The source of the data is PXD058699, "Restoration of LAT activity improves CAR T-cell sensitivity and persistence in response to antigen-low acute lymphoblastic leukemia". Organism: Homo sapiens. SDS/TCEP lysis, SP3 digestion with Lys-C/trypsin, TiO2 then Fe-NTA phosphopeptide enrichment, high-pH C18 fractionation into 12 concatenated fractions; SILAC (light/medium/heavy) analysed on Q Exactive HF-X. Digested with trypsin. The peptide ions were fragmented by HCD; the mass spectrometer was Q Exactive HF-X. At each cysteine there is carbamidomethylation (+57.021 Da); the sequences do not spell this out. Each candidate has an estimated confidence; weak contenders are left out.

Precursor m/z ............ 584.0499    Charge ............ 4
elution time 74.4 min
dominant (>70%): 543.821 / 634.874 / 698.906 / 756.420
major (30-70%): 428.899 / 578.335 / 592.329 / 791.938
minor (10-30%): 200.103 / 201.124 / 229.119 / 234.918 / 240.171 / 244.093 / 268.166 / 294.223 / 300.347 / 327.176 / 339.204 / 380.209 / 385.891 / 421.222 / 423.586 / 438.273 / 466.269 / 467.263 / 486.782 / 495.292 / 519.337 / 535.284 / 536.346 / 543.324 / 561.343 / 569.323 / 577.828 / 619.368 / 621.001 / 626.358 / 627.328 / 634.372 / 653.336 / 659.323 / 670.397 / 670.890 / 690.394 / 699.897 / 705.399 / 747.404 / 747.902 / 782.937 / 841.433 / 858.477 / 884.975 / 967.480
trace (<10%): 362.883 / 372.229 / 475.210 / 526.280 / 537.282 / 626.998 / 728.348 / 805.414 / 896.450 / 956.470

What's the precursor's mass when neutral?
The calculation (m/z − 1.00728) × 4 returns 2332.170 Da.

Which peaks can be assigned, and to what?
294.223 is y2; 519.337 is y4; 438.273 is y7^2; 495.292 is y8^2; 543.821 is y9^2; 362.883 is y9^3; 627.328 is y10^2; 747.902 is y13^2; 805.414 is y14^2; 537.282 is y14^3; 268.166 is b3; 339.204 is b4; 467.263 is b5; 653.336 is b6; 967.480 is b10; 956.470 is b18^2; 486.782 is y8-17^2; 578.335 is y10-98^2; 634.874 is y11-98^2; 670.397 is y12-98^2; 698.906 is y13-98^2; 756.420 is y14-98^2; 791.938 is y15-98^2; 884.975 is y16-98^2; 240.171 is a3; 200.103 is internal-AQ; 244.093 is internal-ADG

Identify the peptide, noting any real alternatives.
GPIAQWADGAIS(ph)PNGHR(+6)PQLR(+6)
Estimated confidence: 99%